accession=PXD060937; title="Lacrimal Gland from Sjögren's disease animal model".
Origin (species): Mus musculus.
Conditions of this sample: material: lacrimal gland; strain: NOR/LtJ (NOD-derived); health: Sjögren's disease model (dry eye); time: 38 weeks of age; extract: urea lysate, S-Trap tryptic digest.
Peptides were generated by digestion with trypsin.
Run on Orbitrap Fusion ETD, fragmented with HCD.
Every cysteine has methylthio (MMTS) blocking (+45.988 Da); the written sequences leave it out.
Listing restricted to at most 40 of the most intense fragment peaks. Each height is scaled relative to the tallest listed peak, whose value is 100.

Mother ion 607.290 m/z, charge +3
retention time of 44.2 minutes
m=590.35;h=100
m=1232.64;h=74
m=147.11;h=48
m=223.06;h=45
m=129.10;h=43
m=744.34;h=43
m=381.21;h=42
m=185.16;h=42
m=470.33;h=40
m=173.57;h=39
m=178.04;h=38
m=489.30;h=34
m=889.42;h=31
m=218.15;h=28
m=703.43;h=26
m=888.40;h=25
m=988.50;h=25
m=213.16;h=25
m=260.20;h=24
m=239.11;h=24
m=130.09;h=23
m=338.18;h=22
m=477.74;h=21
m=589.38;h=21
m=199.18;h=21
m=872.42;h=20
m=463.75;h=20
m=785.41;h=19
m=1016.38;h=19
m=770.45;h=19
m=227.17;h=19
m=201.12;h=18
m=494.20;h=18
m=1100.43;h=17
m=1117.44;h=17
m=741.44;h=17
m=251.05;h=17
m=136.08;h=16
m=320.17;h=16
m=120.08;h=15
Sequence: CTVTHPESDTLTGTIAK (99%)
Chemical formula: C75H126N20O28S2; Theoretical neutral mass: 1818.8492 Da; Explained intensity: 49%; Bonds covered: 8 of 16; Precursor neutral mass: 1818.848 Da; Order not shown by the fragments: C1-T2, V3-H5, P6-D9, G13-I15
Peaks accounted for:
* 129.10 = y1-H2O+
* 130.09 = y1-NH3+
* 147.11 = y1+
* 201.12 = y2-NH3+
* 218.15 = y2+
* 223.06 = a2+
* 239.11 = internal TH
* 251.05 = b2+
* 320.17 = internal VTH-H2O
* 338.18 = internal VTH
* 489.30 = y5+
* 590.35 = y6+
* 703.43 = y7+
* 785.41 = y15++
* 1016.38 = b9+
* 1117.44 = b10+
* 1232.64 = y12+